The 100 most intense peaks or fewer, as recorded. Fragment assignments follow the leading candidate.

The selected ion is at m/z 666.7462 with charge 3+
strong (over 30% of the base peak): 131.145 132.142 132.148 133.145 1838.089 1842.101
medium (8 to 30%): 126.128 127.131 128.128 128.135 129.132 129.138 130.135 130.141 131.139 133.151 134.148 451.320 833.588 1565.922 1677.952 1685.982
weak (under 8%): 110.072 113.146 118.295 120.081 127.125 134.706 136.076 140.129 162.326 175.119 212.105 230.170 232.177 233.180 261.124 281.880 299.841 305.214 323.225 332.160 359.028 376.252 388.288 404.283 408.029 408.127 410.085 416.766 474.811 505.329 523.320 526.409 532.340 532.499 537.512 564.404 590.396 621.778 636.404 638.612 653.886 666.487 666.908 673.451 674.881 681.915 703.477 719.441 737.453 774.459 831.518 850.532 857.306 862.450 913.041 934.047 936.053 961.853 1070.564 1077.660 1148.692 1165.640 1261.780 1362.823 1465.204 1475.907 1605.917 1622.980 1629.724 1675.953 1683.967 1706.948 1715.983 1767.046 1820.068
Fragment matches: 132.15 (reporter); 132.14 (reporter); 133.15 (reporter); 131.15 (reporter); 134.15 (reporter); 128.13 (reporter); 129.14 (reporter); 129.13 (reporter); 131.14 (reporter); 130.14 (reporter); 130.14 (reporter); 133.15 (reporter); 833.59 (y4); 128.14 (reporter); 126.13 (reporter); 451.32 (y1); 127.13 (reporter); 1362.82 (y9); 127.13 (reporter); 376.25 (b1); 1622.98 (y11); 737.45 (b4); 1148.69 (y7); 1165.64 (b8); 305.21 (intact tag); 523.32 (b2); 1261.78 (y8); 120.08 (F immonium); 474.81 (y5(2+)); 636.40 (b3); 719.44 (b4-H2O); 1475.91 (y10); 590.40 (y2-NH3); 774.46 (b11(2+)); 850.53 (b5); 681.92 (y9(2+)); 703.48 (y3-NH3); 1077.66 (y6)
Potential peptides:
#1 (+304.21)-AFLTLAEDILRK(+304.21) 99%
Modified residues: a TMTpro tag on the N-terminus and a TMTpro tag on K12
Chemical formula: C80[13C]14H158N18[15N]4O24
Monoisotopic mass: 1997.2170 Da
Error: -0.1 ppm
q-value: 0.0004
Source protein: small monomeric GTPase (RAB10, A0A9F2QTV0)
Organism: Python bivittatus
Observed mass: 1997.217 Da

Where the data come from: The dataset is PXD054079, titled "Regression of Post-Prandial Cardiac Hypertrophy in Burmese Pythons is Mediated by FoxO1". Material from Python bivittatus was analysed. Experimental condition: material: heart ventricle tissue; mixed: pooled feeding timepoints (TMT multiplex). Digest: trypsin. Acquired on Q Exactive HF-X. Charge deconvolution was applied to those fragments whose charge was readable.